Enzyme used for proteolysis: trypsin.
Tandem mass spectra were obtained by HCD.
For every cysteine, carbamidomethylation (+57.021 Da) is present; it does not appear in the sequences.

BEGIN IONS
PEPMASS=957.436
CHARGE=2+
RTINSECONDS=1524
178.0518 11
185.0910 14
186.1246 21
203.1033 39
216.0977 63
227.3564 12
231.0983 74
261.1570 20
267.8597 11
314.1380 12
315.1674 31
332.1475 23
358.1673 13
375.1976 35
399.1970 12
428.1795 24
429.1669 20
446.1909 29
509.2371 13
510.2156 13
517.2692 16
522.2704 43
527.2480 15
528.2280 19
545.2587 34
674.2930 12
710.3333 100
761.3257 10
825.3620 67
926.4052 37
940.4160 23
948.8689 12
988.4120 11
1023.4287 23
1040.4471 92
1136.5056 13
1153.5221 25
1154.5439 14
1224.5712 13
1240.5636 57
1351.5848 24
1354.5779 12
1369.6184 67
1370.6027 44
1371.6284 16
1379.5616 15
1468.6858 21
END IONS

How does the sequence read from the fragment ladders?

The neutral mass calculated from the precursor m/z 957.436 and charge 2+ is 1912.857 Da.

The y ions, taken from the C-terminus, build up from water plus a proton (19.018):
y2 261.1570: +242.1392 = a gap that could be E + L/I, or K + N
y3 375.1976: +114.0406 = N
y4 522.2704: +147.0728 = F
y6 710.3333: +188.0629 = a gap that could be G + M, or S + T
y7 825.3620: +115.0287 = a gap consistent with D
y8 926.4052: +101.0432 = T
y9 1040.4471: +114.0419 = N
y10 1153.5221: +113.0750 = L/I
y11 1240.5636: +87.0415 = S
y12 1369.6184: +129.0548 = E
y13 1468.6858: +99.0674 = V
From the last y ion up to MH+: 445.18 = residues left unassigned

b ladder as read from the N-terminus, with a proton (1.007) as the base:
b2 231.0983: +230.0910 = a gap that could be E + T, or M + V
b3 332.1475: +101.0492 = T
b4 446.1909: +114.0434 = N
b5 545.2587: +99.0678 = V
b6 674.2930: +129.0343 = E
b7 761.3257: +87.0327 = S

Partial sequence: <230.0910>TNVESLNT<115.0287><188.0629>FN<242.1392>. Mass does not tell L from I, so L stands for either.

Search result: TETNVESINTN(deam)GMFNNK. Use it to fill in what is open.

- TE: calculated 230.090, observed 230.0910
- N(deam): calculated 115.027, observed 115.0287
- GM: calculated 188.062, observed 188.0629
- NK: calculated 242.138, observed 242.1392
Calculated mass 1912.847 Da; observed 1912.857 Da.

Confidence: 99%
Peak assignments: 261.1570 is y2, 375.1976 is y3, 522.2704 is y4, 710.3333 is y6, 825.3620 is y7, 926.4052 is y8, 1040.4471 is y9, 1153.5221 is y10, 1240.5636 is y11, 1369.6184 is y12, 1468.6858 is y13, 231.0983 is b2, 332.1475 is b3, 446.1909 is b4, 545.2587 is b5, 674.2930 is b6, 761.3257 is b7, 358.1673 is y3-17, 1023.4287 is y9-17, 1136.5056 is y10-17, 1351.5848 is y12-18, 314.1380 is b3-18, 428.1795 is b4-18, 429.1669 is b4-17, 527.2480 is b5-18, 528.2280 is b5-17, 203.1033 is a2, 216.0977 is int TN, 315.1674 is int TNV